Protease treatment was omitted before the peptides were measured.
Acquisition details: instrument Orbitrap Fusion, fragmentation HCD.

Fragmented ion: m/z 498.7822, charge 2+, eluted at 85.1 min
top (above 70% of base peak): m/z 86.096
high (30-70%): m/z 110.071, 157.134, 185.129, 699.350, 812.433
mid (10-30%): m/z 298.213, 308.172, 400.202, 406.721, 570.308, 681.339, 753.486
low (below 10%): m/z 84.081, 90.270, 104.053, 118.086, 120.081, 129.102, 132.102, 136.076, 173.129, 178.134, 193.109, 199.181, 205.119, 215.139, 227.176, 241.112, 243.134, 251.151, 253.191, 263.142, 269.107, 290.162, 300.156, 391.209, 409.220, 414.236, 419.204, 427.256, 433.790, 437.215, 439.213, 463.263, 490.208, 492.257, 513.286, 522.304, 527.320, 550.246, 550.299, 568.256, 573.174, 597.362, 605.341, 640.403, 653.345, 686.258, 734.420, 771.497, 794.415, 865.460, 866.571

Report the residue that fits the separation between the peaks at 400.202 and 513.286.
The spacing comes out at 113.084. That corresponds to leucine or isoleucine (L/I), residue mass 113.084.

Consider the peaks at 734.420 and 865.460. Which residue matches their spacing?
Gap 131.040: methionine (M), residue mass 131.040.

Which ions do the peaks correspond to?
- immonium L/I, 86.096
- immonium M, 104.053
- immonium H, 110.071
- y1, 132.102
- a2, 157.134
- b2, 185.129
- LL-28 internal, 199.181
- LE-28 internal, 215.139
- LL internal, 227.176
- HM-28 internal, 241.112
- LE internal, 243.134
- LH internal, 251.151
- y2, 263.142
- HM internal, 269.107
- b3, 298.213
- LEG internal, 300.156
- GLH internal, 308.172
- y3, 400.202
- y7(2+), 406.721
- b4, 427.256
- EGLH internal, 437.215
- GLHM internal, 439.213
- y8(2+), 463.263
- y4, 513.286
- y5, 570.308
- b6, 597.362
- y6-18, 681.339
- y6, 699.350
- b7, 734.420
- y7, 812.433
- b8, 865.460

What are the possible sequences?
ALLEGLHML, 0.99

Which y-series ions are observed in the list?
y1, y2, y3, y4, y5, y6, y7 and y8.

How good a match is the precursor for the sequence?
From the calculated m/z, 498.7810, an error of +2.5 ppm follows.

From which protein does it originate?
PRAME family member 13 (PRAMEF13, Q5VWM6), residues 80 to 88; the same sequence is also encoded elsewhere (other genes: 3).

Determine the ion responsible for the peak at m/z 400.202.
The ion y3 gives the peak at m/z 400.202; it corresponds to the last 3 residues (HML), charge 1+.